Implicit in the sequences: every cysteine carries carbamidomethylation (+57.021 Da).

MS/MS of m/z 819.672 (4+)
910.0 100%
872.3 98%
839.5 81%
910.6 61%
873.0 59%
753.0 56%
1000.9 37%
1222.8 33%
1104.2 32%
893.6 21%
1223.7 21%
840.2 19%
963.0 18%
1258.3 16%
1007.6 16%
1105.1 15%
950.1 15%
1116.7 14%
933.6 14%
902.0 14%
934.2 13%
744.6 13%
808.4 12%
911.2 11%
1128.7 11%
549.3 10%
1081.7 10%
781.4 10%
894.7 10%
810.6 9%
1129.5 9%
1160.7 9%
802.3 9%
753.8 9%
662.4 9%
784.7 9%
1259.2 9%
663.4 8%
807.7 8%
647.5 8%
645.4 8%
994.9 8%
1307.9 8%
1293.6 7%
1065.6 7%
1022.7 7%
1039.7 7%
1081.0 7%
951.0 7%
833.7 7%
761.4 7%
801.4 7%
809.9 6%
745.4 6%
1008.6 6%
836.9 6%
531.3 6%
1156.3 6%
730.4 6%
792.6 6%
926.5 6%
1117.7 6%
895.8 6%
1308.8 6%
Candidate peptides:
  YINSAIVAPDAFDIINVEADKQLSNDQRR | 0.99
PTMs: none
Cleavages seen: 13 of 28
Neutral mass: 3274.659 Da
Fragment ions:
mz,ion
730.4,y12^2
836.9,y14^2
893.6,y15^2
950.1,y16^2
1007.6,y17^2
1081.0,y18^2
1116.7,y19^2
1222.8,y21^2
1258.3,y22^2
839.5,y22^3
1307.9,y23^2
872.3,y23^3
910.0,y24^3
933.6,y25^3
1000.9,y27^3
549.3,b5
662.4,b6
761.4,b7
802.3,b15^2
531.3,b5-H2O
645.4,b6-NH3

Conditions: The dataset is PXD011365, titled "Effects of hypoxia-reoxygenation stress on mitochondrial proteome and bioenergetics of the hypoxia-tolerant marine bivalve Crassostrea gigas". Organism: Magallana gigas. Sample details: material: gill mitochondria; extract: phosphoprotein-enriched mitochondrial proteins. Digestion: trypsin. Expect fragment mass errors of up to 0.5 m/z.